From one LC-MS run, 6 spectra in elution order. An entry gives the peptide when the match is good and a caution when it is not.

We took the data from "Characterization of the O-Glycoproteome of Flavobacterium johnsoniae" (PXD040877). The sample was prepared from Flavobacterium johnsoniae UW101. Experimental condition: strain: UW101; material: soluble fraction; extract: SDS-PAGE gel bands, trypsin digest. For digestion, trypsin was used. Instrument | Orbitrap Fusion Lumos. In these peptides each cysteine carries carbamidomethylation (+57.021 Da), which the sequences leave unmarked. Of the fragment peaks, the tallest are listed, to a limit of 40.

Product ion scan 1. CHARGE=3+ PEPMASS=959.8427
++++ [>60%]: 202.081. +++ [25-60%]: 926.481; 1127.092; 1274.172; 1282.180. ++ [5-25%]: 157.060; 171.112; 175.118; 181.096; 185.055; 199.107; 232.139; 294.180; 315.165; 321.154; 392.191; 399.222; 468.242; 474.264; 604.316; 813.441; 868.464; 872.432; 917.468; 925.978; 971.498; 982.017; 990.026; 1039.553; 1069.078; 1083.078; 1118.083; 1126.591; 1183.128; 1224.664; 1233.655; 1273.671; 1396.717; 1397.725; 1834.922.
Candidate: SNIPTISSVKP(ox)YTPLELEGRDLYIR
Confidence: outside chance, 15%
Alternatives: SNIPTISSVKPYTP(ox)LELEGRDLYIR, outside chance, 15%
The site of the modification is ambiguous.
Fragment annotation for the first candidate: int(PT-CO) 171.112, y1 175.118, int(PT-H2O) 181.096, b2-NH3 185.055, int(PT) 199.107, b2 202.081, b3 315.165, int(PTIS) 399.222, y15-NH3++ 917.468, y15++ 925.978, y15++ M+1 926.481, y16++ 990.026, y17++ 1039.553, y18++ 1083.078, y19-NH3++ 1118.083, y19++ 1126.591, y19++ M+1 1127.092, y20++ 1183.128, y21-H2O++ 1224.664, y21++ 1233.655, y22-NH3++ 1273.671, y22-NH3++ M+1 1274.172, y22++ 1282.180

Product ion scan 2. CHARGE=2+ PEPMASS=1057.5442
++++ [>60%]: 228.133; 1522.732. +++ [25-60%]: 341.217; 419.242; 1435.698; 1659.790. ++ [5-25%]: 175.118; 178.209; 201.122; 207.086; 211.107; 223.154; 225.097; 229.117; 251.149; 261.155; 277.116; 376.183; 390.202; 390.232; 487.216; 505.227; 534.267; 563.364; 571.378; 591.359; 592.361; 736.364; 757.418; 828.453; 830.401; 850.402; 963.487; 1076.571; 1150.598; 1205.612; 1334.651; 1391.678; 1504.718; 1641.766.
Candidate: INLLHSTEELLNTTDLMR via the M+1 peak
Confidence: secure, 99%
Fragment annotation: y1 175.118, int(DL-CO) 201.122, int(HS-H2O) 207.086, b2-NH3 211.107, int(LH-CO) 223.154, int(HS) 225.097, b2 228.133, int(DL) 229.117, int(LH) 251.149, b3 341.217, y3 419.242, y4 534.267, a5 563.364, b5 591.359, b5 M+1 592.361, y6 736.364, y14++ 830.401, y7 850.402, y8 963.487, y9 1076.571, b10 1150.598, y10 1205.612, y11 1334.651, y12 1435.698, y13-H2O 1504.718, y13 1522.732, y14-H2O 1641.766, y14 1659.790

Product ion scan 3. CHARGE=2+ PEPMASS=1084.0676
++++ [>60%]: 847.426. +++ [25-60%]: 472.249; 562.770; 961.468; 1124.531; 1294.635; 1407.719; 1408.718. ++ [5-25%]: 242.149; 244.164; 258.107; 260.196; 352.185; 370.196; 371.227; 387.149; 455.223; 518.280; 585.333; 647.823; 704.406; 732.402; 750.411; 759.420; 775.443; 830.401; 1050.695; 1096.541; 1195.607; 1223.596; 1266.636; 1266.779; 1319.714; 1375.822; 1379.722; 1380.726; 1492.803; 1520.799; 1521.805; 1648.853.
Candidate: RSIDIFN(deam)NYVALLQEELK via the M+1 peak
Confidence: probable, 85%
Fragment annotation: int(LQ) 242.149, int(QE) 258.107, y2 260.196, y3-H2O 371.227, int(QEE) 387.149, b4-NH3 455.223, b4 472.249, y4 518.280, b9++ 562.770, b5 585.333, b11++ 647.823, a6 704.406, b6 732.402, y6 759.420, b7-NH3 830.401, b7 847.426, b8 961.468, a9 1096.541, b9 1124.531, a10 1195.607, b10 1223.596, a11 1266.636, b11 1294.635, y11 1319.714, a12 1379.722, a12 M+1 1380.726, b12 1407.719, b12 M+1 1408.718, a13 1492.803, b13 1520.799, b13 M+1 1521.805, b14 1648.853

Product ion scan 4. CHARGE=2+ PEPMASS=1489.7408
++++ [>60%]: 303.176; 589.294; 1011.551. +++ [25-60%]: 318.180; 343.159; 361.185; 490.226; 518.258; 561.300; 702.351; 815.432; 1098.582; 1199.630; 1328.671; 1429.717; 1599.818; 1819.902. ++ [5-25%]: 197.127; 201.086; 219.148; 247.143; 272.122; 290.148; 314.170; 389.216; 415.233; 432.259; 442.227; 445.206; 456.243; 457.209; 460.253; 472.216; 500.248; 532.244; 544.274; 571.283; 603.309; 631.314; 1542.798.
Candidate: VFAAAEIPVMEGYGLTETSPVIAVNDQR via the M+1 peak
Confidence: secure, 99%
Fragment annotation: int(PV) 197.127, int(AE) 201.086, a2 219.148, b2 247.143, int(AAE) 272.122, int(FAA) 290.148, y2 303.176, int(AEI) 314.170, b3 318.180, int(AAAE) 343.159, int(FAAA) 361.185, b4 389.216, a5 432.259, int(PVME) 457.209, b5 460.253, y4 532.244, a6 561.300, b6-H2O 571.283, b6 589.294, y5 631.314, y6 702.351, y7 815.432, y9 1011.551, y10 1098.582, y11 1199.630, y12 1328.671, y13 1429.717, y14 1542.798, y15 1599.818, y17 1819.902

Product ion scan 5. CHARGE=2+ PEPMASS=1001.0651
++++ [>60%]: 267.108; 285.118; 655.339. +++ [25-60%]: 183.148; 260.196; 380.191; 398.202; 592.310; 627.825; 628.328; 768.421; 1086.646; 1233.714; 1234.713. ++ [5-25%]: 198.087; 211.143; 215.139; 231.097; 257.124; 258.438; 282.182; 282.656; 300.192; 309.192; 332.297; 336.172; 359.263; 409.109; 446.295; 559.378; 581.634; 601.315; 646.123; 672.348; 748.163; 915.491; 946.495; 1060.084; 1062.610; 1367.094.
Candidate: (+26)-NGSLKEIFGAGTAAVISVIK
Confidence: probable, 90%
Fragment annotation: b2 198.087, a3 257.124, y2 260.196, b3-H2O 267.108, int(VIS-H2O) 282.182, b3 285.118, int(VIS) 300.192, y3 359.263, b4-H2O 380.191, b4 398.202, y4 446.295, y5 559.378, b12-H2O++ 592.310, b12++ 601.315, b13-H2O++ 627.825, b6 655.339, b14++ 672.348, b7 768.421, b8 915.491, y12 1086.646, y13 1233.714, y13 M+1 1234.713

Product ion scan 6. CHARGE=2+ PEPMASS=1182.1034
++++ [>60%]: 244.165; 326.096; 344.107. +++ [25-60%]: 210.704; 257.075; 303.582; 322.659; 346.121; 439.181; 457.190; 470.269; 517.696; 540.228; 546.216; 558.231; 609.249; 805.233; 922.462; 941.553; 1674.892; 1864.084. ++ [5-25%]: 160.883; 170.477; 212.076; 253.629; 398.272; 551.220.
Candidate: (+26)-DDSLTSLNTAFAIEGAFINIPK
Confidence: uncertain, 40%
Fragment annotation: y2 244.165, b2 257.075, b3-H2O 326.096, b3 344.107, b4-H2O 439.181, b4 457.190, b5-H2O 540.228